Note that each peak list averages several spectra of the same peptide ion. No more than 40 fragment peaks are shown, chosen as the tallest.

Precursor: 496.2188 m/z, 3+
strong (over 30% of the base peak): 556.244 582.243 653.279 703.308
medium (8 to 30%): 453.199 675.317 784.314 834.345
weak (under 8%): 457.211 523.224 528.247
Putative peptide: AFHEAFMAEYRD
Estimated confidence: 90%
Also possible: none in contention
Mods: none | Formula: C67H91N17O20S | Calculated mass: 1485.6347 Da | Matched intensity: 96% | Bonds covered: 5 of 11
Ion assignments:
mz,ion
453.199,y3
528.247,a5
556.244,b5
582.243,y4
653.279,y5
675.317,a6
703.308,b6
784.314,y6
834.345,b7

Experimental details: Taxonomy: Zea mays. Peptides were fragmented with CID.